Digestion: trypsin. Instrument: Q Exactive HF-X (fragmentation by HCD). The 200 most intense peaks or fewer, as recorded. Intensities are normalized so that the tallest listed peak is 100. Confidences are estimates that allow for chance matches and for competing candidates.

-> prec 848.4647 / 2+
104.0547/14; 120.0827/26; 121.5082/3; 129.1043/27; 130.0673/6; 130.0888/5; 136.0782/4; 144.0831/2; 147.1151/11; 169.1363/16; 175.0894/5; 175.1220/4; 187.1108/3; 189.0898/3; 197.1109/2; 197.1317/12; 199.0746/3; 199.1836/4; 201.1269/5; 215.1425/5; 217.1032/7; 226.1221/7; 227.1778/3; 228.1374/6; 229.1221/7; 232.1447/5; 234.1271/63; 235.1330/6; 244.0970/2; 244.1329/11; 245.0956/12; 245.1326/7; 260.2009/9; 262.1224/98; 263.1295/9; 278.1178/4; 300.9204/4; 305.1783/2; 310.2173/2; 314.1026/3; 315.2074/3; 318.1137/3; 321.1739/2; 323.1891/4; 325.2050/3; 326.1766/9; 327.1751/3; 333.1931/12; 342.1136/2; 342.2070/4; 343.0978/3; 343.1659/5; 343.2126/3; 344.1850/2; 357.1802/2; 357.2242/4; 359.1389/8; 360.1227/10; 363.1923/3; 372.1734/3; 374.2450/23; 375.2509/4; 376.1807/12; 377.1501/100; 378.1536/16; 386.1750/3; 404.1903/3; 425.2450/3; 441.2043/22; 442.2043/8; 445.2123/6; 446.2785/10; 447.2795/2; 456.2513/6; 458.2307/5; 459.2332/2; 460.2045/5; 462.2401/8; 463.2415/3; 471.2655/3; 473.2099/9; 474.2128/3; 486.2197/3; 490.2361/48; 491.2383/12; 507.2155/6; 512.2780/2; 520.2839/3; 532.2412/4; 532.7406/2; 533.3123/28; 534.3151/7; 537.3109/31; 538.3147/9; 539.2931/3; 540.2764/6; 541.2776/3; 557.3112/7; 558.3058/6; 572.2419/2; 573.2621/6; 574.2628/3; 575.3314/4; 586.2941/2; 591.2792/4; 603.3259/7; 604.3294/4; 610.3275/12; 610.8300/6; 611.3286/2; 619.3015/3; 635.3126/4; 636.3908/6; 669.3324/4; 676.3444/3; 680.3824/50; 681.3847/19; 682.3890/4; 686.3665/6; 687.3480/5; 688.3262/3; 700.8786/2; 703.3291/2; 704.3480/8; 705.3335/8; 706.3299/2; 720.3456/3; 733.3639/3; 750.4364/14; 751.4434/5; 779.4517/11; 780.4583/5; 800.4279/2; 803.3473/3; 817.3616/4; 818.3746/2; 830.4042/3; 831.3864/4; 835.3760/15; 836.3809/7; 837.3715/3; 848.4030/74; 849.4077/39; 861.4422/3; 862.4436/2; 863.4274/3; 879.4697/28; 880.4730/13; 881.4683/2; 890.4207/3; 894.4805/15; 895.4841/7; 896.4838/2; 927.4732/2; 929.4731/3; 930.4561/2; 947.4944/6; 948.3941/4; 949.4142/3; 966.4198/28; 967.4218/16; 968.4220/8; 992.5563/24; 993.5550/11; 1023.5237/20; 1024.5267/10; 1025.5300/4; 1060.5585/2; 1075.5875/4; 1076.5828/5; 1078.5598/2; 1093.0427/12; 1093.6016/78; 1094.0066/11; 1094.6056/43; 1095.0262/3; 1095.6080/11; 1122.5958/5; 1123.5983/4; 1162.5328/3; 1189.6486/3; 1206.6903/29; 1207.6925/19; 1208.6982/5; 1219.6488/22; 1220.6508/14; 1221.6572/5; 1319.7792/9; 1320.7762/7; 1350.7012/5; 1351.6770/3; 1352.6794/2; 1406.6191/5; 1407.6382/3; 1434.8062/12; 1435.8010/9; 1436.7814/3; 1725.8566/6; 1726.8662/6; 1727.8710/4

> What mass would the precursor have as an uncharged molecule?
1694.915 Da = 2 × (m/z − 1.00728).

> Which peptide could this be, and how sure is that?
NFDLITLENVYNLK
Match confidence: 0.99

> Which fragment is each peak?
377.1501 b3
262.1224 b2
1093.6016 y9
234.1271 a2
490.2361 b4
1094.6056 y9 iso1
537.3109 y4
1206.6903 y10
879.4697 y7
129.1043 y1-H2O
120.0827 imm(F)
992.5563 y8
374.2450 y3
1207.6925 y10 iso1
378.1536 b3 iso1
880.4730 y7 iso1
197.1317 int. IT-H2O
491.2383 b4 iso1
1434.8062 y12
245.0956 b2-NH3
1095.6080 y9 iso2
147.1151 y1
993.5550 y8 iso1
360.1227 b3-NH3
1319.7792 y11
260.2009 y2
326.1766 int. TLE-H2O
1435.8010 y12 iso1
538.3147 y4 iso1
473.2099 b4-NH3
462.2401 a4
359.1389 b3-H2O
603.3259 b5
229.1221 int. DL
1320.7762 y11 iso1
235.1330 a2 iso1
228.1374 int. NL
686.3665 b6-H2O
456.2513 int. LENV
1076.5828 y9-NH3
687.3480 b6-NH3
343.1659 int. ENV
215.1425 int. IT
130.0888 y1-NH3
1208.6982 y10 iso2
201.1269 int. DL-CO
458.2307 int. TLEN
278.1178 int. YN
136.0782 imm(Y)
575.3314 a5
375.2509 y3 iso1
604.3294 b5 iso1
342.2070 int. DLI
1075.5875 y9-H2O
199.1836 int. LI-CO
227.1778 int. LI
520.2839 y4-NH3
474.2128 b4-NH3 iso1
463.2415 a4 iso1
929.4731 b8-NH3
244.0970 int. EN
459.2332 int. TLEN iso1
800.4279 b7-NH3
586.2941 b5-NH3
344.1850 int. TLE
357.1802 int. LEN

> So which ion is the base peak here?
The peak at m/z 377.1501 is b3: the first 3 residues (NFD), charge 1+.

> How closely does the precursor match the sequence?
Against the calculated m/z of 848.4512, the error is +15.9 ppm.

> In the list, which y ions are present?
y1, y2, y3, y4, y7, y8, y9, y10, y11 and y12.